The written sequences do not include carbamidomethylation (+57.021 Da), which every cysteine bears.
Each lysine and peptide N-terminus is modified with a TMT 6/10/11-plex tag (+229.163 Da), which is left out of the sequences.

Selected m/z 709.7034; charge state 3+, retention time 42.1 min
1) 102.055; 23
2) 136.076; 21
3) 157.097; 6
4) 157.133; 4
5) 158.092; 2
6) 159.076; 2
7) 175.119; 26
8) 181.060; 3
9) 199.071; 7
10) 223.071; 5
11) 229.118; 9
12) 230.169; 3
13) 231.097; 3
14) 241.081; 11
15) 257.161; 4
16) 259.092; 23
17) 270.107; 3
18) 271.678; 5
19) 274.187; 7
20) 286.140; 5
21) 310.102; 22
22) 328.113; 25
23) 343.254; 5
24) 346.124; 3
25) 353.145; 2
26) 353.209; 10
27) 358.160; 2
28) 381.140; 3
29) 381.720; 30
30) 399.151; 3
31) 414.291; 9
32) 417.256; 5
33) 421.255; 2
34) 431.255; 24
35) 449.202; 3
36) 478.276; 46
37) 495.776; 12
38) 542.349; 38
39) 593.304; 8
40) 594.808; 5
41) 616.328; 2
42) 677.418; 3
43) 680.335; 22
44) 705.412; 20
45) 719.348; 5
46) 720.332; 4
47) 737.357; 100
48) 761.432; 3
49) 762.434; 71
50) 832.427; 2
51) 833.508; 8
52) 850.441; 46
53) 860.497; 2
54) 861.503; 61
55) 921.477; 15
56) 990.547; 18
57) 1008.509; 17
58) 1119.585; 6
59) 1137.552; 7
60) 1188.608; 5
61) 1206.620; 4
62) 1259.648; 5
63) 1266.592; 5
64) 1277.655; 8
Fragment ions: 175.119 = y1 +R; 274.187 = y2 +V; 421.255 = y3 +F; 478.276 = y4 +G; 593.304 = y5 +D; 680.335 = y6 +S; 737.357 = y7 +G; 850.441 = y8 +I; 921.477 = y9 +A; 1008.509 = y10 +S; 1137.552 = y11 +E; 1266.592 = y12 +E; 343.254 = b1 +L; 414.291 = b2 +A; 542.349 = b3 +Q; 705.412 = b4 +Y; 762.434 = b5 +G; 861.503 = b6 +V; 990.547 = b7 +E; 1119.585 = b8 +E; 1206.620 = b9 +S; 1277.655 = b10 +A; 158.092 = y1-NH3; 257.161 = y2-NH3; 719.348 = y7-H2O; 720.332 = y7-NH3; 832.427 = y8-H2O; 1188.608 = b9-H2O; 1259.648 = b10-H2O; 677.418 = a4; 833.508 = a6; 157.097 = internal GV; 159.076 = internal SA; 229.118 = internal VE; 231.097 = internal EE-CO; 241.081 = internal EE-H2O; 259.092 = internal EE; 286.140 = internal GVE; 328.113 = internal EES-H2O; 346.124 = internal EES; 358.160 = internal VEE; 449.202 = internal YGVE; 102.055 = immonium E; 136.076 = immonium Y; 230.169 = tag ion
Likeliest peptide: LAQYGVEESAIGSDGFVR (high)
Chemical formula: C91[13C]4H148N23[15N]O31 | Theoretical neutral mass: 2126.0847 Da | Mass error: +1.7 ppm | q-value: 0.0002 | Protein match: Lipoprotein (DQK91_13625, A0A6P1ZEJ6) | Position in protein: 142-159

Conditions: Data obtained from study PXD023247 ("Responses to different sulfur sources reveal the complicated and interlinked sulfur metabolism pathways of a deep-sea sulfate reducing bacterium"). The material is from Oceanidesulfovibrio marinus. The sample: run type: fraction series; strain: CS1; material: cells. The proteins had been digested by trypsin. Fragmentation: HCD; instrument: Q Exactive Plus.